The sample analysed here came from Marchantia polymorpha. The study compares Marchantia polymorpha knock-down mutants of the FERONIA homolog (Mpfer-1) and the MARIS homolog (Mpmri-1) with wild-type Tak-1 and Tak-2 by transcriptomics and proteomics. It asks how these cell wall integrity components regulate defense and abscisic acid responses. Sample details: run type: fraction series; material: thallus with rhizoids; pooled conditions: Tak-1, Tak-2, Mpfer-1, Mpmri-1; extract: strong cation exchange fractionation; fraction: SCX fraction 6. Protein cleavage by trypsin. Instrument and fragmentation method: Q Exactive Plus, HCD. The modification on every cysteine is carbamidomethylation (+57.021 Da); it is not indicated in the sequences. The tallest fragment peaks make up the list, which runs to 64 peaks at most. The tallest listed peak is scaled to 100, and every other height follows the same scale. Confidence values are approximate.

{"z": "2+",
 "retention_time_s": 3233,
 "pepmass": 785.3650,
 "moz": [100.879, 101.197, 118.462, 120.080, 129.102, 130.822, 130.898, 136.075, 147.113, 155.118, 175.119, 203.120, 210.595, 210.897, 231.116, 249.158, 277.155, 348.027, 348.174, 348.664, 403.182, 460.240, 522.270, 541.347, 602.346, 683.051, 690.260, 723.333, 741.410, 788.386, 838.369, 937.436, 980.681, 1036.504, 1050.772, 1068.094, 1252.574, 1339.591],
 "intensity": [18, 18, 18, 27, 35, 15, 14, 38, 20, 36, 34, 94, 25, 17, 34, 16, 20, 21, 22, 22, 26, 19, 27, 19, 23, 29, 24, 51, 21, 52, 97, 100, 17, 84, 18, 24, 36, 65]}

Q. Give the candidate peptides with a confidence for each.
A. VMSSEVVDSNPYSR
Confidence: confident, 99%
Could also be: none in contention

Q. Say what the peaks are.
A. 136.075 (Y immonium), 175.119 (y1), 203.120 (a2), 231.116 (b2), 403.182 (int. SSEV), 522.270 (y4), 723.333 (y6), 838.369 (y7), 937.436 (y8), 1036.504 (y9), 1252.574 (y11)

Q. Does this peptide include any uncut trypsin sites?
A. Zero.

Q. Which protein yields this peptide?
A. Ubiquitin-like modifier-activating enzyme 5 (Mp_7g13840, A0AAF6BZB5), residues 21 to 34 (not unique: other genes encoding it, 1).

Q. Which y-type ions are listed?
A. y1, y4, y6, y7, y8, y9 and y11.

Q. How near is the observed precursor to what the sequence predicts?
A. +0.9 ppm, based on a calculated m/z of 785.3643.